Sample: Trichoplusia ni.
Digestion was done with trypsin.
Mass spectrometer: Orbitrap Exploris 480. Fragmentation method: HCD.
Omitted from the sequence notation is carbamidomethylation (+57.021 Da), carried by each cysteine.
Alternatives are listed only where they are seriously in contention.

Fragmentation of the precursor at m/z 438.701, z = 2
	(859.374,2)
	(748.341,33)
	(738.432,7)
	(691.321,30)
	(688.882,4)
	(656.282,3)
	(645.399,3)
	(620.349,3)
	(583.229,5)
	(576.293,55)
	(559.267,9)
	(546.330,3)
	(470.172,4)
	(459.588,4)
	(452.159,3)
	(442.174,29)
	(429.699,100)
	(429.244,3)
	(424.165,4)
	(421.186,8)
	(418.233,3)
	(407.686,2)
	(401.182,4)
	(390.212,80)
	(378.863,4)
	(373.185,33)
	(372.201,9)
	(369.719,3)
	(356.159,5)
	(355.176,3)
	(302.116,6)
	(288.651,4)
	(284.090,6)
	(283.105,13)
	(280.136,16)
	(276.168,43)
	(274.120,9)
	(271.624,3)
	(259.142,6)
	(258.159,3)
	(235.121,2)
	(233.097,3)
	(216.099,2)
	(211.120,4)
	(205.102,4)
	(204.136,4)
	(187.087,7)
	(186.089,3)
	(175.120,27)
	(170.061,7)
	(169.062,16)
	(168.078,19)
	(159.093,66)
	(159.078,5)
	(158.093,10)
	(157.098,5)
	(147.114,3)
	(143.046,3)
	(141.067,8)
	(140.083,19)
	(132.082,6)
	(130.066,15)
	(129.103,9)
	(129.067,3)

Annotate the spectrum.
prec-H2O^2 429.699 | y3 390.212 | W immonium 159.093 | y4 576.293 | y2 276.168 | y3-NH3 373.185 | y6 748.341 | y5 691.321 | y1 175.120 | b2-H2O 168.078 | b2-NH3 169.062 | y4-NH3^2 280.136 | b3-H2O 283.105 | a2 158.093 | int. DW-CO 274.120 | y3-H2O 372.201 | y4-NH3 559.267 | int. DW 302.116 | y2-NH3 259.142 | b3-NH3 284.090 | b5-H2O 583.229 | b4-NH3 470.172 | y4^2 288.651 | y2-H2O 258.159 | b2 186.089 | int. NT 216.099

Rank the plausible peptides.
#1 QGDWNTR (prob. 0.99)

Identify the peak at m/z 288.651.
The identity of the m/z 288.651 peak is y4^2: the last 4 residues (WNTR), charge 2+.

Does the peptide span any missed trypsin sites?
None.

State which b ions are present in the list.
b2.

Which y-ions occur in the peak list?
y1, y2, y3, y4, y5 and y6.